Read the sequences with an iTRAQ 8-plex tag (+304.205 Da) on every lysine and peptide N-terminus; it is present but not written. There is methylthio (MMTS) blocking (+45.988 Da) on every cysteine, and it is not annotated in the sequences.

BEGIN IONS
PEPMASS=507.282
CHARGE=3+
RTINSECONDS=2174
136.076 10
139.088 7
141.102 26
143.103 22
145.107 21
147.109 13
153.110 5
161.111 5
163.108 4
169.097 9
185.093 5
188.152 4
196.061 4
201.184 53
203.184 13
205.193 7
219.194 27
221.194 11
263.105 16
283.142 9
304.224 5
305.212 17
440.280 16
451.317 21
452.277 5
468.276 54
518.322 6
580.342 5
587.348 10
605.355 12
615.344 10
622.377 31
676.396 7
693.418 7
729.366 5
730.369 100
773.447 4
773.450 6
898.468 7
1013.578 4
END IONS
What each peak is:
451.317,y1 +K
622.377,y3 +NG
693.418,y4 +A
468.276,b1 +Y
615.344,b2 +F
730.369,b3 +D
898.468,b5 +PA
605.355,y3-NH3
676.396,y4-NH3
773.447,y5-NH3
440.280,a1
587.348,a2
141.102,internal PA-CO
169.097,internal PA
136.076,immonium Y
305.212,whole tag
Assignment: YFDPANGK
Estimated confidence: 0.99
Modified residues: only the fixed ones; Calculated mass: 1518.8292 Da; Bonds covered: 6 of 7; From protein: Elongation factor 2 (EEF2, P13639); Residues: 265-272; Species: Homo sapiens; Precursor neutral mass: 1518.824 Da; Stretches of unproven order: N6-G7

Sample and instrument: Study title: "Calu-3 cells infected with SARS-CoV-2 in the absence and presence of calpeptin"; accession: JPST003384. The sample comes from Homo sapiens. Enzyme used for proteolysis: trypsin. Spectra were acquired on TripleTOF 5600.